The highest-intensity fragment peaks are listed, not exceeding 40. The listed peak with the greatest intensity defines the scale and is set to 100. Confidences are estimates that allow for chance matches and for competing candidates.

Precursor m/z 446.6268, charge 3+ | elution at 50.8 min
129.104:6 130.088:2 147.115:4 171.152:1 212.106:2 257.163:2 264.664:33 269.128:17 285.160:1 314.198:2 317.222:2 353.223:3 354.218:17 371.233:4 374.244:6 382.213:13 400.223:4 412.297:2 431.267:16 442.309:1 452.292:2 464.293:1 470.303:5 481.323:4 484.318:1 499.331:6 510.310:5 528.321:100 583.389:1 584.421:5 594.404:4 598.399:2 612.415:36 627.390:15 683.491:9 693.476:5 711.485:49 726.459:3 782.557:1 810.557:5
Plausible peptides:
1. (+42.01)-KKKKGVVPGGGLK - 0.90
Monoisotopic mass: 1336.8555 Da; Bonds covered: 7 of 12; From protein: Eukaryotic translation initiation factor 3 subunit J (EIF3J, O75822); Residues: 221-233; Protein's organism: Homo sapiens; Neutral mass: 1336.859 Da
Peaks accounted for:
| m/z | ion |
|---|---|
| 147.115 | y1 |
| 317.222 | y3 |
| 374.244 | y4 |
| 431.267 | y5 |
| 528.321 | y6 |
| 264.664 | y6^2 |
| 627.390 | y7 |
| 314.198 | y7^2 |
| 726.459 | y8 |
| 129.104 | y1-H2O |
| 130.088 | y1-NH3 |
| 212.106 | int PGG |
| 269.128 | int PGGG |
| 285.160 | int GGGL |
| 353.223 | int GVVP |
| 382.213 | int PGGGL |

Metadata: The biological source of the sample is Homo sapiens. Protein cleavage by trypsin. Fragmentation: HCD.